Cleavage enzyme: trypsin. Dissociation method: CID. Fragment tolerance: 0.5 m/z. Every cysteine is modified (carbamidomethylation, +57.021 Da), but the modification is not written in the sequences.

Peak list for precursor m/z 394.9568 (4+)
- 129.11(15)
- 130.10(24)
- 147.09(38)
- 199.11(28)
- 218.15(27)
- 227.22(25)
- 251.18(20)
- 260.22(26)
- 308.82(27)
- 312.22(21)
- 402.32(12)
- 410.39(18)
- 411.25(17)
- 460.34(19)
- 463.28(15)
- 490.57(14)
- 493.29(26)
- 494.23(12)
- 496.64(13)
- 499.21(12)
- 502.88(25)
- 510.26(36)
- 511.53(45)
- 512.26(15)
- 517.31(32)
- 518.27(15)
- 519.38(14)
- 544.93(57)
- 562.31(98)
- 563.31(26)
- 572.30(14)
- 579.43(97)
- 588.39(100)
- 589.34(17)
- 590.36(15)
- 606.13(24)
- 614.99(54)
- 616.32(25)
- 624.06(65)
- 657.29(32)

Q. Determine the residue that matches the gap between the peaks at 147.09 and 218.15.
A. They sit 71.06 apart, and that matches alanine (A) (residue mass 71.04).

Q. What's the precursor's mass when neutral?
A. Evaluating 4 × (m/z − 1.00728) gives 1575.798 Da.

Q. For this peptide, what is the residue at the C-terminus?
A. Lysine, K.

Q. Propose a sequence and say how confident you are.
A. AAHSSTPHLGESAIAK [high]

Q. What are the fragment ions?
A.
  129.11 y1-H2O
  130.10 y1-NH3
  147.09 y1
  218.15 y2
  402.32 y4
  463.28 y9++
  502.88 y15+++ or y10-H2O++
  512.26 y10++
  544.93 b11++
  562.31 y11++
  579.43 b12-H2O++
  588.39 b12++
  606.13 y12++
  614.99 b13-H2O++
  624.06 b13++

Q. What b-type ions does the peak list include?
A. b11, b12 and b13.

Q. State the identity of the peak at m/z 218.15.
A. The ion y2 accounts for m/z 218.15: the last 2 residues (AK), charge 1+.

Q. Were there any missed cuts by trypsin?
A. No.